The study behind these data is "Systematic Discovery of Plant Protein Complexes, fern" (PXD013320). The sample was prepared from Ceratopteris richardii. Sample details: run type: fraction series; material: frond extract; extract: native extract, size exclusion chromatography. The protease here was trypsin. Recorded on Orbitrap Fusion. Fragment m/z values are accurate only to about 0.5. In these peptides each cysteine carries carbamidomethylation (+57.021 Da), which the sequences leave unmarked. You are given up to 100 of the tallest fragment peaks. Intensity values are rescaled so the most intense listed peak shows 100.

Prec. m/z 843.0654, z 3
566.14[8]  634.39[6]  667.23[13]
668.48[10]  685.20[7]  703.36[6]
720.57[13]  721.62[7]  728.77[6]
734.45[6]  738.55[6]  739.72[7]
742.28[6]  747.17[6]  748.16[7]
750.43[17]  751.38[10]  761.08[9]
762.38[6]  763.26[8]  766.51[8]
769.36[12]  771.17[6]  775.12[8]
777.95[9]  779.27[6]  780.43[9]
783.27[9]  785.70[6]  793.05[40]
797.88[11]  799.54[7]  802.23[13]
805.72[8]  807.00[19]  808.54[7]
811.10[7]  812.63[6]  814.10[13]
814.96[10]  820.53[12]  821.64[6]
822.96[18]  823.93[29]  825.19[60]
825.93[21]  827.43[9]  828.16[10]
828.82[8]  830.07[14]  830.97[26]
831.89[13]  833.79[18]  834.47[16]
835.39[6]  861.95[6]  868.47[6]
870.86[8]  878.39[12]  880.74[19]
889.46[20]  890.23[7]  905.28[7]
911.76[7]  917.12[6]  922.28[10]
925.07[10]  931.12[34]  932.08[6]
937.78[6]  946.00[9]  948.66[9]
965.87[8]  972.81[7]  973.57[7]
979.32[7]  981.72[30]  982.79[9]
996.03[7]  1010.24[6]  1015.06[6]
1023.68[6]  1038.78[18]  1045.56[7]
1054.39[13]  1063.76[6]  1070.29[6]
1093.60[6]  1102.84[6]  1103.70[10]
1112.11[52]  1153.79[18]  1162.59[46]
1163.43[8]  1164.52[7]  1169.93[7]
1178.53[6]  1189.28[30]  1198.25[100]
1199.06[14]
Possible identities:
#1 ADYASELGAPIIMHDYLTGGFTAN | 99%
Mods: none | Molecular formula: C113H167N27O37S | Theoretical neutral mass: 2526.1737 Da | Precursor error: +0.3 ppm | Backbone bonds with an ion: 13 of 23 | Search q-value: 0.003 | Precursor neutral mass: 2526.174 Da | Residues whose order the peaks leave open: A1-A4, S5-E6, G8-A9, P10-I11, I12-D15
Peak annotations: 566.14 is y6 | 667.23 is y7 | 720.57 is y13^2 | 750.43 is b7 | 751.38 is b7 M+1 | 780.43 is y8 | 793.05 is b15^2 | 825.19 is y15^2 | 878.39 is b9 | 889.46 is y17^2 | 931.12 is b17^2 | 946.00 is y18^2 | 981.72 is b18^2 | 1038.78 is b20^2 | 1054.39 is y20^2 | 1112.11 is b21^2 | 1162.59 is b22^2 | 1198.25 is b23^2